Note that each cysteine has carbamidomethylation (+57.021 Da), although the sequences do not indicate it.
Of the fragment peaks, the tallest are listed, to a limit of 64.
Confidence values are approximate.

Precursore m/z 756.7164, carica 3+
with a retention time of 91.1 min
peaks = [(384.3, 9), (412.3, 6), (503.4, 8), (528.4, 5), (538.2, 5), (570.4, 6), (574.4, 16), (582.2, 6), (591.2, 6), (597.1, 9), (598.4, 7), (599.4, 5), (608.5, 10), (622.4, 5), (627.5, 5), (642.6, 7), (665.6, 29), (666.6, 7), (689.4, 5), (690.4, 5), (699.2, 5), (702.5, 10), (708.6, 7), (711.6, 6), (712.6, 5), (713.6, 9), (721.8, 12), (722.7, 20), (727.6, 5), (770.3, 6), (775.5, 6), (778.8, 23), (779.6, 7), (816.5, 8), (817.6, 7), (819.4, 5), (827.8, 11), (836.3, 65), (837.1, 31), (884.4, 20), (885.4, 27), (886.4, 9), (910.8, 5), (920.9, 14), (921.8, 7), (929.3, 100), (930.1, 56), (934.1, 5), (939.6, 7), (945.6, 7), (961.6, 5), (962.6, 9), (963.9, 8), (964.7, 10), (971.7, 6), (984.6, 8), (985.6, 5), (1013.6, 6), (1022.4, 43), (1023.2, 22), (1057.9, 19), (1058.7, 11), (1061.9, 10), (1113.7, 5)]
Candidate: GPAWWDLINRNENQASGLAR
Estimated confidence: 99%
Molecular formula: C99H150N32O30
Precursor error: +3.4 ppm
Protein match: Membrane lipoprotein (mhp640, Q5ZZR7)
Taxon: Mesomycoplasma hyopneumoniae
Neutral mass: 2267.127 Da
Order not shown by the fragments: G1-P2, R10-N11, S16-R20
Interpreted peaks: {"y16++": 929.3, "y15++": 836.3, "y17++": 1022.4, "y12++": 665.6, "y14++": 778.8, "y18++": 1057.9, "y6+": 574.4, "y13++": 721.8, "y11++": 608.5, "y7+": 702.5, "y8+": 816.5, "y5+": 503.4, "b5+": 598.4, "b8+": 939.6, "y9+": 945.6, "b4+": 412.3}

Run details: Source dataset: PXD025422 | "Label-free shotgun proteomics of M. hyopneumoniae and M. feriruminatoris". The study covers Mesomycoplasma hyopneumoniae 232 and Mycoplasma feriruminatoris. Washed cell pellets lysed in urea or SDS (FASP) buffer, reduced, alkylated, digested with Lys-C then trypsin, C18 desalted; nanoLC C18 120 min gradient on LTQ-Orbitrap Velos Pro, positive DDA top-20 CID. Conditions of this sample: strain: 232; material: cells; medium: Hayflick medium without glucose with 0.5% sodium pyruvate; time: 48 h growth. Proteins were cut into peptides with trypsin. Peptides were fragmented with CID and the spectra were recorded on LTQ Orbitrap Velos. Fragments were measured at unit resolution, so match them within 0.5 m/z.